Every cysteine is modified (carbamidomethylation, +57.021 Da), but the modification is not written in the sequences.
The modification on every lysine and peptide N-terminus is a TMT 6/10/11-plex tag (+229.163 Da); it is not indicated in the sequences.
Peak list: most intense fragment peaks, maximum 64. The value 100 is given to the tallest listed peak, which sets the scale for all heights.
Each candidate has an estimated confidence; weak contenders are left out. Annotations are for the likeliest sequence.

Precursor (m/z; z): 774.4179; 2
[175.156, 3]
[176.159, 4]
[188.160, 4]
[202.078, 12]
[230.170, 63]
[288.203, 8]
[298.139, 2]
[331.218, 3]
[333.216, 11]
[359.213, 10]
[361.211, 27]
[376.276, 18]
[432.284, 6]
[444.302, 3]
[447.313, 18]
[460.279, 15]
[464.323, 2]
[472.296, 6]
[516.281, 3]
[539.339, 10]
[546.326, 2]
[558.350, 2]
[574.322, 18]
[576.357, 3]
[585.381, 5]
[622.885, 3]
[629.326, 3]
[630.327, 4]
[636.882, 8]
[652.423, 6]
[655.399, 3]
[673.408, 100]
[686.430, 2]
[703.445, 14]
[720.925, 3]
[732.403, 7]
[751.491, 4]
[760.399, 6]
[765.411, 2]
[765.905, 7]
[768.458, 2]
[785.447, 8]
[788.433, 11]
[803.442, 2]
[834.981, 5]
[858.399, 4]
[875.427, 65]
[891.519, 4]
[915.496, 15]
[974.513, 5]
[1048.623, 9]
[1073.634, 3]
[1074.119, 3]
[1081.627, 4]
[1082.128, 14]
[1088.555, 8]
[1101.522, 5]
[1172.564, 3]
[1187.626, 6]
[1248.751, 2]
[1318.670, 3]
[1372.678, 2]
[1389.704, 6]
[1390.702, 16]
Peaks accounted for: 376.276: y1, 447.313: y2, 576.357: y3, 673.408: y4, 788.433: y5, 974.513: y6, 1088.555: y7, 1187.626: y8, 361.211: b1, 460.279: b2, 574.322: b3, 760.399: b4, 875.427: b5, 1101.522: b7, 1172.564: b8, 558.350: y3-H2O, 655.399: y4-H2O, 858.399: b5-NH3, 333.216: a1, 432.284: a2, 546.326: a3, 732.403: a4, 765.411: precursor-H2O^2+, 765.905: precursor-NH3^2+, 298.139: int PEA, 230.170: whole tag
Call: MVNWDPEAK
Confidence in the match: 99%
Modifications: only the fixed ones
Mass error: -0.5 ppm
Bond coverage: 8 of 8
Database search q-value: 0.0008
Precursor neutral mass: 1546.821 Da

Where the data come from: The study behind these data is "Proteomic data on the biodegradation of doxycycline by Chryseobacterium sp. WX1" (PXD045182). The sample comes from Chryseobacterium sp. P567. Sample details: strain: WX1; material: cells; time: 24 h; medium: doxycycline degradation medium. Protease for the digest: trypsin. The spectra come from Orbitrap Exploris 480, and fragmentation was by HCD.